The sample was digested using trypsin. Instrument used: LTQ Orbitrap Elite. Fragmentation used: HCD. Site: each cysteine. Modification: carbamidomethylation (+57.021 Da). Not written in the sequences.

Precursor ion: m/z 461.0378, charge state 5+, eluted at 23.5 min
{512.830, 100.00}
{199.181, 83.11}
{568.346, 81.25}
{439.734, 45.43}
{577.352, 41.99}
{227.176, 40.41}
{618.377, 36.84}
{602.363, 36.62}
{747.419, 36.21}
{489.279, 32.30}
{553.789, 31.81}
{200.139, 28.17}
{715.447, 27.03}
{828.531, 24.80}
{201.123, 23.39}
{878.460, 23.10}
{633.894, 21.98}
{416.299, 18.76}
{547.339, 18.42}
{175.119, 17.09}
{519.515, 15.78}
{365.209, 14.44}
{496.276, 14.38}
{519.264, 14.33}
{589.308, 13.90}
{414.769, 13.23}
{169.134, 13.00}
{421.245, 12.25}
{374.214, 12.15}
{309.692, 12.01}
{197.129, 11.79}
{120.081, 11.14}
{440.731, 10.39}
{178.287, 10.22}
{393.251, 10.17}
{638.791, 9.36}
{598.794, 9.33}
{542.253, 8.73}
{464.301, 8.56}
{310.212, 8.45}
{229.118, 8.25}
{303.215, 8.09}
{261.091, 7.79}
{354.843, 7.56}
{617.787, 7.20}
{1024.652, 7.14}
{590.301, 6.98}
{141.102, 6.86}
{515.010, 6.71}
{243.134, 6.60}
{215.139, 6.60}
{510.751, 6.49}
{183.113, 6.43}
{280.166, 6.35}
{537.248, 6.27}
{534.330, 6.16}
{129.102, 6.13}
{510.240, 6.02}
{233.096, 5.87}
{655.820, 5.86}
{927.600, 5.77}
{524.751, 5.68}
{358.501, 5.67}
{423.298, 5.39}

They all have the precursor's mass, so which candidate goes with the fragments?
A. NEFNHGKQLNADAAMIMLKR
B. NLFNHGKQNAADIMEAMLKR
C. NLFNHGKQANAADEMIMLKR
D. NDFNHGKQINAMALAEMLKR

Final answer: B, NLFNHGKQNAADIMEAMLKR.

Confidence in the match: 99%
Labelled peaks: 120.081: Imm-F; 175.119: y1; 200.139: a2; 303.215: y2; 309.692: y5++; 365.209: y6-H2O++; 374.214: y6++; 416.299: y3; 439.734: y7++; 496.276: y8++; 547.339: y4; 553.789: y9++; 589.308: y10++; 618.377: y5; 655.820: b12++; 747.419: y6; 878.460: y7
Likely also present: LLEPVLLLGKER [z=3] - 227.176: b2; 489.279: y4; 602.363: y5; 715.447: y6; 828.531: y7; 927.600: y8; 1024.652: y9